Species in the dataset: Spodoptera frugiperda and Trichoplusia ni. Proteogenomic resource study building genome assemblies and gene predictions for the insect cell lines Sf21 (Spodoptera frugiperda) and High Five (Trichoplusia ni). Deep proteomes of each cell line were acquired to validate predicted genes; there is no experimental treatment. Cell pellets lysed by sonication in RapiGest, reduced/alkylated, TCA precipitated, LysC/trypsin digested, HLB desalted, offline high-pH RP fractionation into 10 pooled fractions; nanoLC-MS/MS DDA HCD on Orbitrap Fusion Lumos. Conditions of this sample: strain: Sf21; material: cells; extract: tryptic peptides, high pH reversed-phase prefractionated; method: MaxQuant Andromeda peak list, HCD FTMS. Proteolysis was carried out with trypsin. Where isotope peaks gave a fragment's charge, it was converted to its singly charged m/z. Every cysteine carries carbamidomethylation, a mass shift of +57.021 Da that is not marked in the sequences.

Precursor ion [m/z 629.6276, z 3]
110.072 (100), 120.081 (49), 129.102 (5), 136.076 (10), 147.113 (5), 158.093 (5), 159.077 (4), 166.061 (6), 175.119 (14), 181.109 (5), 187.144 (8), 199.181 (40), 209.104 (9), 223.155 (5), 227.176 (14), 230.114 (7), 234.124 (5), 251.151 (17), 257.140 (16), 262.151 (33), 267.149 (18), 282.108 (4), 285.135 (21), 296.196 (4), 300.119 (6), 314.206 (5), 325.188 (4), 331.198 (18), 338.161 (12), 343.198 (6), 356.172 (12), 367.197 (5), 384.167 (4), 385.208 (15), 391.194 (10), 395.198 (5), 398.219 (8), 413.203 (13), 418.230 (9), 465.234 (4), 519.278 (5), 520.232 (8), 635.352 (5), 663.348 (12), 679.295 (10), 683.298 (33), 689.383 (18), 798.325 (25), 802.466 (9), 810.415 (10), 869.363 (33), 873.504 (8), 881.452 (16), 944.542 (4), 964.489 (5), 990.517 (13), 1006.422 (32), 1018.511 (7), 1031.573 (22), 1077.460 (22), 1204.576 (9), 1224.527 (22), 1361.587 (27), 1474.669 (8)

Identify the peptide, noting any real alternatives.
1) (-17.03)-QSTLLHFAHADYEESR [99%]

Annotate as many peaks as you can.
110.072 = immonium H; 120.081 = immonium F; 136.076 = immonium Y; 158.093 = y1-17; 175.119 = y1; 181.109 = internal AH-28; 199.181 = internal LL-28; 209.104 = internal AH; 223.155 = internal LH-28; 227.176 = internal LL; 251.151 = internal LH; 257.140 = internal HF-28; 262.151 = y2; 282.108 = b3-18; 285.135 = internal HF; 300.119 = b3; 356.172 = internal HFA; 385.208 = a4; 391.194 = y3; 398.219 = internal LHF; 413.203 = b4; 520.232 = y4; 635.352 = a6; 663.348 = b6; 683.298 = y5; 798.325 = y6; 810.415 = b7; 869.363 = y7; 881.452 = b8; 990.517 = a9; 1006.422 = y8; 1018.511 = b9; 1077.460 = y9; 1204.576 = b11; 1224.527 = y10; 1361.587 = y11; 1474.669 = y12

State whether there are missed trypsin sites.
Count: 0.

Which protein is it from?
Protein suppressor of forked (LOC118280369, A0A9R0DJ45, Spodoptera frugiperda), residues 337 to 352; the same sequence is also encoded elsewhere (other genes: 1).